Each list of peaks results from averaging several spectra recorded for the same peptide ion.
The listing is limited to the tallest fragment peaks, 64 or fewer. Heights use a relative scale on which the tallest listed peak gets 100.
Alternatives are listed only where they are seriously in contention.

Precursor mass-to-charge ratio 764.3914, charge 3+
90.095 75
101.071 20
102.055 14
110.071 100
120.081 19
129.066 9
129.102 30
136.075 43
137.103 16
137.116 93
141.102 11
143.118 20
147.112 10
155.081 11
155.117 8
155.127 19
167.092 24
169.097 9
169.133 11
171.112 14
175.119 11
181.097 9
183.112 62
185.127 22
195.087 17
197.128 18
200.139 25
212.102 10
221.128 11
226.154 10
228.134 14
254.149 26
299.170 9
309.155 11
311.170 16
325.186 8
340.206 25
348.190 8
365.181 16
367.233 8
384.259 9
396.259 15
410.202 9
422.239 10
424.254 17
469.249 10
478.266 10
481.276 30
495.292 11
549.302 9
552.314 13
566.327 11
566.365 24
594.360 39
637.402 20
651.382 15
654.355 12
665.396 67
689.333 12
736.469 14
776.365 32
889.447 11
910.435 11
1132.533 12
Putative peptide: NLGHTTASGAIK(+8.01)DQISGYEGGAK(+8.01)
ID confidence: good, 90%
Modifications: a heavy SILAC label on K12 and a heavy SILAC label on K23
Elemental formula: C84[13C]12H155N25[15N]4O35
Calculated monoisotopic mass: 2290.1524 Da
Cleavages seen: 9 of 22
Taxon: Escherichia coli
Residues whose order the peaks leave open: N1-L2, G3-A10, I11-K12, D13-Q14, G17-Y18, G20-A22
Peak labels: imm. Q = 101.071 | imm. E = 102.055 | imm. H = 110.071 | imm. Y = 136.075 | y1-H2O = 137.116 | y1 = 155.127 | a2 = 200.139 | b2 = 228.134 | y4 = 340.206 | y5 = 469.249 | y7 = 689.333 | y8 = 776.365 | y9 = 889.447 | b10 = 910.435 | y11 = 1132.533

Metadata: In terms of species, the sample is from Escherichia coli. Ions fragmented via HCD.